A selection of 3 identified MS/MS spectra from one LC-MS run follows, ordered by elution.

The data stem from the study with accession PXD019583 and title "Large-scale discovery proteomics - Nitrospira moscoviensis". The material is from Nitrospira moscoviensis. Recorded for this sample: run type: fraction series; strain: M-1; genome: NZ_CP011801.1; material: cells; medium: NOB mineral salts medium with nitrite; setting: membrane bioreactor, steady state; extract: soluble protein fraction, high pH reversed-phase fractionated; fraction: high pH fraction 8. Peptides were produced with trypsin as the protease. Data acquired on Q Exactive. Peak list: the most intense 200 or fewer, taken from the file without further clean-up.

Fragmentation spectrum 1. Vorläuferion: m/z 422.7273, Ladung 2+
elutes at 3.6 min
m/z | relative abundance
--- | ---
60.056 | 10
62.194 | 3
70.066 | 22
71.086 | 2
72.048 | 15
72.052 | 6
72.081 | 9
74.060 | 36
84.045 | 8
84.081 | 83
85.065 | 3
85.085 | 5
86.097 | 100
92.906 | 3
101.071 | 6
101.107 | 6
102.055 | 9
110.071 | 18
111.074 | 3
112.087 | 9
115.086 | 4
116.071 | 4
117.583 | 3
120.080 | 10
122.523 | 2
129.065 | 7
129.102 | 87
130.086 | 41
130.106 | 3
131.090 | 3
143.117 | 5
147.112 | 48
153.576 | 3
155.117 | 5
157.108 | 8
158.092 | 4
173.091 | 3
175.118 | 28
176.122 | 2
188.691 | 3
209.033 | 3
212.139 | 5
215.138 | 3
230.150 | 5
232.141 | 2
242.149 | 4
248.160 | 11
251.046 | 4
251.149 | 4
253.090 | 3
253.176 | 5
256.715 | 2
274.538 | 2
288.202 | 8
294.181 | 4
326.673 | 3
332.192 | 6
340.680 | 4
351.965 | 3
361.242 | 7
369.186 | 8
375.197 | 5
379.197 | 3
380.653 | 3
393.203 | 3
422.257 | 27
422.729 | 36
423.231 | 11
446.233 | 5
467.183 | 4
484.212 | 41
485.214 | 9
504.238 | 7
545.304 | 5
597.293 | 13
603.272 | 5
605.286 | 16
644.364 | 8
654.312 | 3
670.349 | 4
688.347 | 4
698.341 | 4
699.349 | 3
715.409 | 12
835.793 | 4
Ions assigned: 70.07 (imm P); 74.06 (imm T); 84.08 (imm K-17); 85.09 (imm K-17 iso1); 86.10 (imm L/I); 101.11 (imm K); 112.09 (imm R-17); 129.10 (y1-18); 130.09 (y1-17); 130.11 (y1-18 iso1); 131.09 (y1-17 iso1); 147.11 (y1); 230.15 (y2-18); 248.16 (y2); 361.24 (y3); 369.19 (b3); 422.73 (p^2+); 423.23 (p^2+ iso1); 467.18 (b4-17); 484.21 (b4); 485.21 (b4 iso1); 597.29 (b5); 670.35 (a6); 688.35 (y6); 698.34 (b6); 699.35 (b6 iso1)
Best candidate: RPDDLTK [0.99]
Modifications: none
Precursor error: -5.9 ppm
Cleavages seen: 5 of 6
Likely also present: AGLTGDGQK, charge 2, m/z 423.72; its peaks: 129.07 (b2); 242.15 (b3); 332.19 (y3); 504.24 (y5); 605.29 (y6)

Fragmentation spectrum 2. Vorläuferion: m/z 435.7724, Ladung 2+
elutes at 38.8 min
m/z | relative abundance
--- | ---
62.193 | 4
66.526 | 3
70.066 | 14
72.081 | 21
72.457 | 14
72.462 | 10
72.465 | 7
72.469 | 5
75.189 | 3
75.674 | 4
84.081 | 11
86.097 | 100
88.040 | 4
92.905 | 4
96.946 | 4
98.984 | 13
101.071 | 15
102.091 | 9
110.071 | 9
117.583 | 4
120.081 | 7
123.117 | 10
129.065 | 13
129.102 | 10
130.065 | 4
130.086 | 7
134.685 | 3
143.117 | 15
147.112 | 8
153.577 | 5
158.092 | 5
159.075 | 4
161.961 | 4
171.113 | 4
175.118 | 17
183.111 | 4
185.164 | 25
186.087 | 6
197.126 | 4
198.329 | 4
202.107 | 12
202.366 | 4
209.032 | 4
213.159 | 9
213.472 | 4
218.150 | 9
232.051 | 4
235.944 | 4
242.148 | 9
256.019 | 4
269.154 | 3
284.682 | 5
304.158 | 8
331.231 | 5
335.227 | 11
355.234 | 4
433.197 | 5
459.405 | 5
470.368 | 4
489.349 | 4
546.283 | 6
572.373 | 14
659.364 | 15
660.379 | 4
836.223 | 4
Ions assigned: 84.08 (imm K-17); 86.10 (imm L/I); 101.07 (a2); 129.07 (b2); 129.10 (y1-18); 130.09 (y1-17); 147.11 (y1); 158.09 (a3); 186.09 (b3); 218.15 (y2); 242.15 (int. AGL); 331.23 (y3); 355.23 (int. LGLA); 572.37 (y6)
Best candidate: GAGLGLAIAK [0.99]
Modifications: none
Precursor error: -3.7 ppm
Cleavages seen: 6 of 9

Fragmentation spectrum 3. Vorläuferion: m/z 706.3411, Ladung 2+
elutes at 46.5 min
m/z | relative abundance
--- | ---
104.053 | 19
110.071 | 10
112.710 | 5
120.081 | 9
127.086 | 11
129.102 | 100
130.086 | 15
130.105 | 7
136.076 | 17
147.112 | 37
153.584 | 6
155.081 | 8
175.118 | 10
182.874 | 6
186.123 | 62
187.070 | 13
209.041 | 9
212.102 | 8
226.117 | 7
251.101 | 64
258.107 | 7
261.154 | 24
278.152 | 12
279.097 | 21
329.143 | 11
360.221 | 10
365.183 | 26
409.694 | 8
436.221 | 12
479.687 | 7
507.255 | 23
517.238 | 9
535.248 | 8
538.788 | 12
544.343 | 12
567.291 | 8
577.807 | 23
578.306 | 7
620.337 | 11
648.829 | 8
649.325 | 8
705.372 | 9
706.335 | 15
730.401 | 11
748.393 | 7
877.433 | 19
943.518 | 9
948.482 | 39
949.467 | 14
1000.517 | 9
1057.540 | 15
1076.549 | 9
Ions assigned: 104.05 (imm M); 129.10 (y1-18); 130.09 (y1-17); 130.11 (y1-18 iso1); 136.08 (imm Y); 147.11 (y1); 186.12 (int. GK); 251.10 (a2); 258.11 (int. EQ); 278.15 (y2); 279.10 (b2); 329.14 (int. AEQ); 365.18 (y3); 436.22 (y4); 507.26 (y5); 517.24 (b5-18); 535.25 (b5); 538.79 (y10^2+); 567.29 (y11^2+); 620.34 (y6); 648.83 (y12^2+); 649.33 (y12^2+ iso1); 748.39 (y7); 877.43 (y8); 948.48 (y9)
Best candidate: DYGKAEQLAASMK [0.90]
Modifications: none
Precursor error: -9.7 ppm
Cleavages seen: 12 of 12